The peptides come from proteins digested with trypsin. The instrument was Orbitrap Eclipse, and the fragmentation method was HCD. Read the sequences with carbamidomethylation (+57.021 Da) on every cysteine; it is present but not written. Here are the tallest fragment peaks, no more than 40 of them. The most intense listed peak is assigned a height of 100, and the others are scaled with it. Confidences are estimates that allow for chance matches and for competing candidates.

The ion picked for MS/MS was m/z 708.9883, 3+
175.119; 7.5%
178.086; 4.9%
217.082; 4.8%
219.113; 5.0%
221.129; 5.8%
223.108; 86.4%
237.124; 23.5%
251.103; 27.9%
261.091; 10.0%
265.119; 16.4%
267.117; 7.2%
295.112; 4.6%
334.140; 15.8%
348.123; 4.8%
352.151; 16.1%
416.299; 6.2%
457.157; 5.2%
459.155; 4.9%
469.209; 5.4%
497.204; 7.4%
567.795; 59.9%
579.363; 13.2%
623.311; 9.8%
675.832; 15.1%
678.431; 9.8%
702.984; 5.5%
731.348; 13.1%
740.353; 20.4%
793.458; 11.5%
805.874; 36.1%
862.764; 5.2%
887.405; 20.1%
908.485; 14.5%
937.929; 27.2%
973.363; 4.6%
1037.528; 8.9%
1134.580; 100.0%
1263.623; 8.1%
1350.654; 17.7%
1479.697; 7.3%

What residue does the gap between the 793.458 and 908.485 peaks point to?
Difference 115.027, in line with aspartate (D) (residue mass 115.027).

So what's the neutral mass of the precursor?
Computed: 2123.943 Da. Method: (m/z − 1.00728) × 3.

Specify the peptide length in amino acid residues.
Residues: 17.

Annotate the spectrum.
y1 +R 175.12, y3 +LK 416.30, y4 +Y 579.36, y5 +V 678.43, y6 +D 793.46, y7 +D 908.49, y8 +E 1037.53, y9 +P 1134.58, y9++ 567.80, y10 +E 1263.62, y11 +S 1350.65, y11++ 675.83, y12 +E 1479.70, y12++ 740.35, y13++ +M 805.87, y14++ +Y 887.41, y15++ +T 937.93, b2 +SY 251.10, b3 +T 352.15, y10-H2O++ 623.31, y12-H2O++ 731.35, b3-H2O 334.14, b4-H2O 497.20, b8-H2O 973.36, a2 223.11, precursor-H2O+++ 702.98, int(ES) 217.08, int(YT-CO) 237.12, int(ME) 261.09, int(YT) 265.12, int(YM-CO) 267.12, int(YM) 295.11, int(MES) 348.12, int(PEDD) 457.16

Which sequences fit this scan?
SYTYMESEPEDDVYLKR
P(correct): 99%
Lower-ranked matches: nothing close

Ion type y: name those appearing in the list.
y1, y3, y4, y5, y6, y7, y8, y9, y10, y11, y12, y13, y14 and y15.

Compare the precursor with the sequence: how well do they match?
Error +3.4 ppm vs. calculated m/z 708.9859.

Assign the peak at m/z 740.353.
mz=740.353; ion=y12++; description=the last 12 residues (ESEPEDDVYLKR), charge 2+